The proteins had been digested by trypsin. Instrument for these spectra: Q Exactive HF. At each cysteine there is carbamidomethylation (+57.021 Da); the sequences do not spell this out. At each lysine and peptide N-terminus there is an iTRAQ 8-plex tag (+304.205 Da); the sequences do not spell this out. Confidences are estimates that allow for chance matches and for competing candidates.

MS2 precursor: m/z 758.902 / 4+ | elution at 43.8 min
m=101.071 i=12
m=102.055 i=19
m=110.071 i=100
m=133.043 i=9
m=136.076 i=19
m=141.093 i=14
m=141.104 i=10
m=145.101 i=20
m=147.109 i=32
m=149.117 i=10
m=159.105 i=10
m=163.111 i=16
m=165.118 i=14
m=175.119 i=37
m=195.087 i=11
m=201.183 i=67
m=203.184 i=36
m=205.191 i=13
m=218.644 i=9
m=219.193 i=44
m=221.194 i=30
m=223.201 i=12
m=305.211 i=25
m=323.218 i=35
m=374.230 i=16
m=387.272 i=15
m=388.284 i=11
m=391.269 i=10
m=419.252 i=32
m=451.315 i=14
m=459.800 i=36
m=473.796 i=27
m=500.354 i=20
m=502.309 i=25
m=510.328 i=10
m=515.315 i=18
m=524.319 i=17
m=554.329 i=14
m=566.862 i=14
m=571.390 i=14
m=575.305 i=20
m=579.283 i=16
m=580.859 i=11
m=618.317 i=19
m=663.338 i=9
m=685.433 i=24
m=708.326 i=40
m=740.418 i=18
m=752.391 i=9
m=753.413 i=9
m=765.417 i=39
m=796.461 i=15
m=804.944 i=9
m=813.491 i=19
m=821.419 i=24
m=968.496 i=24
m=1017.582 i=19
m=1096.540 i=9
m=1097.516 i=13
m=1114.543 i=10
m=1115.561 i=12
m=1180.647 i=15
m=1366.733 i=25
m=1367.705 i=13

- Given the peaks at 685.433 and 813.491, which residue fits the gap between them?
  The step is 128.058; glutamine (Q) has residue mass 128.059 and matches it.

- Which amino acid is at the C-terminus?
  R, that is, arginine.

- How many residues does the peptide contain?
  The peptide is 20 residues long.

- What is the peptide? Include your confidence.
  NCELFEKHGEYGFQNALIVR (confidence 99%)

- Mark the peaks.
  175.119 = y1 | 387.272 = y3 | 500.354 = y4 | 571.390 = y5 | 685.433 = y6 | 813.491 = y7 | 1017.582 = y9 | 1180.647 = y10 | 752.391 = y13^2 | 419.252 = b1 | 579.283 = b2 | 708.326 = b3 | 821.419 = b4 | 968.496 = b5 | 1097.516 = b6 | 765.417 = b7^2 | 575.305 = b9^3 | 618.317 = b10^3 | 796.461 = y7-NH3 | 195.087 = int(HG) | 101.071 = Q immonium | 102.055 = E immonium | 110.071 = H immonium | 133.043 = C(cam) immonium | 136.076 = Y immonium | 305.211 = cleaved tag